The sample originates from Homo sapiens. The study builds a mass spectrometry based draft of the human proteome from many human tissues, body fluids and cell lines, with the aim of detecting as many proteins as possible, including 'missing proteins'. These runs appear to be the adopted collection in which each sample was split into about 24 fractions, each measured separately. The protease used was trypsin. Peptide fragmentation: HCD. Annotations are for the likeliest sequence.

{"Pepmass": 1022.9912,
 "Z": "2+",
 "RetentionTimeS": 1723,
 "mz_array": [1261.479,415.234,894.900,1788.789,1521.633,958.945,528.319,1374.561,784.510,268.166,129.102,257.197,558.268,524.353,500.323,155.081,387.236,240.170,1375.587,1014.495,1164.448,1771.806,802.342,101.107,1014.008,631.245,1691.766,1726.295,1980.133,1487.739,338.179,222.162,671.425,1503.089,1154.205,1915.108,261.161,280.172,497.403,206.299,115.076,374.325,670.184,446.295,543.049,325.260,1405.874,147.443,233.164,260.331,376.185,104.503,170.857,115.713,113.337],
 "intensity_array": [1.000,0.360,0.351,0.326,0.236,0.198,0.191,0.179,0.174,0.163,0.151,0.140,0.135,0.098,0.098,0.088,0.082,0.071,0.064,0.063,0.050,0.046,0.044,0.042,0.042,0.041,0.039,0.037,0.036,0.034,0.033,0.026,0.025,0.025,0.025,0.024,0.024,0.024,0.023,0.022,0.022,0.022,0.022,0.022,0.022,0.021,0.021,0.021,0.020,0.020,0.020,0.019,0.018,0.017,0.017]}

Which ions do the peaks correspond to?
338.18 (y_2), 558.27 (y_4), 802.34 (y_6), 1261.48 (y_10), 631.25 (y_10(2+)), 1374.56 (y_11), 1521.63 (y_12), 1788.79 (y_15), 894.90 (y_15(2+)), 958.95 (y_16(2+)), 257.20 (b_2), 524.35 (b_5), 671.43 (b_6), 784.51 (b_7), 1487.74 (b_13), 240.17 (b_2-NH3), 101.11 (a_1), 1014.50 (p-NH3(2+)), 155.08 (int PG), 233.16 (int IF-CO), 261.16 (int IF), 268.17 (int PGI), 415.23 (int PGIF), 528.32 (int PGIFI)

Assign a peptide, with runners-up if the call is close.
1) KKPGIFIPSC(+57.02)DEDGYYR	99%